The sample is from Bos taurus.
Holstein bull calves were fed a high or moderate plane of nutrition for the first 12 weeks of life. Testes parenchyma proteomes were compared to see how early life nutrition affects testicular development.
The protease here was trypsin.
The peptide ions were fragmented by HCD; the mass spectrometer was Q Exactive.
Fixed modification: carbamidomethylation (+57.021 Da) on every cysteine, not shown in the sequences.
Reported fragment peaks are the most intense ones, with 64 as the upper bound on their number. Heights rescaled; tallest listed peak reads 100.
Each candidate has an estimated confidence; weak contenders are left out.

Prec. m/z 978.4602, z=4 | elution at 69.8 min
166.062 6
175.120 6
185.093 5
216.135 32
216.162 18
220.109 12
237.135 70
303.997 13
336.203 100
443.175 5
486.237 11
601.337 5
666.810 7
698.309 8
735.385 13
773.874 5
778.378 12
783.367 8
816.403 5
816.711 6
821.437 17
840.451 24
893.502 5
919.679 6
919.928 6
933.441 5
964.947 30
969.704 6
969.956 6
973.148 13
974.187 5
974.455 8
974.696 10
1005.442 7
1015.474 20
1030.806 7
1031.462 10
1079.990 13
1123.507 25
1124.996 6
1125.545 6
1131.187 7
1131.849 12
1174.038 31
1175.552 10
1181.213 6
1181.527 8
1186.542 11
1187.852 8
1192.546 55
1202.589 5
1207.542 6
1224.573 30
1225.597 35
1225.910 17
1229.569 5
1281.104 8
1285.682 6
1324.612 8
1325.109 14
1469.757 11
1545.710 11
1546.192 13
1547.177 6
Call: VHVPSGPFPDTESLTTSETGNSDISRHESLGSPMGER (high)
Chemical formula: C163H256N48O62S
Calculated monoisotopic mass: 3909.8075 Da
Precursor mass error: +1.1 ppm
Explained intensity: 57%
Taxon: Bos taurus
Observed mass: 3909.812 Da
Residues whose order the peaks leave open: V1-H2, P4-S5, G6-F8, P9-E12, G20-D23, I24-E28, S29-E36
Ion assignments: y1 = 175.12; y9 = 933.44; y14++ = 778.38; y18++ = 964.95; y19++ = 1015.47; y20++ = 1079.99; y21++ = 1123.51; y22++ = 1174.04; y23++ = 1224.57; y23+++ = 816.71; y24++ = 1281.10; y25++ = 1324.61; y29++ = 1545.71; y29+++ = 1030.81; y32+++ = 1131.19; y34+++ = 1192.55; b2 = 237.14; b3 = 336.20; b8 = 821.44; y11-H2O = 1181.53; b13-H2O++ = 666.81; b15-H2O++ = 773.87; PS internal = 185.09; PDTE internal = 443.18; PSGPF internal = 486.24; y25++ 13C = 1325.11